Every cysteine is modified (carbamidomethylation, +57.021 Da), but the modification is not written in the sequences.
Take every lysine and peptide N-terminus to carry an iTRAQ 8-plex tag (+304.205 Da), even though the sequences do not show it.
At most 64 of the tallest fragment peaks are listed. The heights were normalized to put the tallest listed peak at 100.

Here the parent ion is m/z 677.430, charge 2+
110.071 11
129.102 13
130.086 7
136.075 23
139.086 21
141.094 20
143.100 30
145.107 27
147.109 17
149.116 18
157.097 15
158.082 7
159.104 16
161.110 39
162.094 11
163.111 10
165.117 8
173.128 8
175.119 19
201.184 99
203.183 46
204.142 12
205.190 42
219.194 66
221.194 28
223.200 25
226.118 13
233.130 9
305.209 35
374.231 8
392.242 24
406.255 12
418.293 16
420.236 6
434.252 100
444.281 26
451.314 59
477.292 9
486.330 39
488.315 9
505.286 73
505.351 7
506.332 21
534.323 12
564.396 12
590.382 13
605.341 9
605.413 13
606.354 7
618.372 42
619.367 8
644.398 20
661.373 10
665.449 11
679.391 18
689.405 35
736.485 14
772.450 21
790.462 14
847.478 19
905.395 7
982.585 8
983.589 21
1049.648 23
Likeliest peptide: EAIATLK
ID confidence: 0.98
Close rivals: nothing close
Mods: only the fixed ones
Molecular formula: C47[13C]14H108N14[15N]2O17
Bonds covered: 6 of 6
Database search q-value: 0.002
Source protein: H15 domain-containing protein (PTTT1_LOCUS48567, A0A8J9SW68)
Protein positions: 9-15
Residues whose order the peaks leave open: none
Peaks accounted for:
451.314  y1
564.396  y2
665.449  y3
736.485  y4
434.252  b1
505.286  b2
618.372  b3
689.405  b4
790.462  b5
772.450  b5-H2O
406.255  a1
477.292  a2
590.382  a3
305.209  whole tag

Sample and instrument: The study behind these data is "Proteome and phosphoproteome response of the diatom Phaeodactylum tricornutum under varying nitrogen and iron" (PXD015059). Organism of origin: Phaeodactylum tricornutum. Experimental condition: material: cells. Digestion of the proteins employed trypsin. MS/MS acquired on LTQ Orbitrap Velos.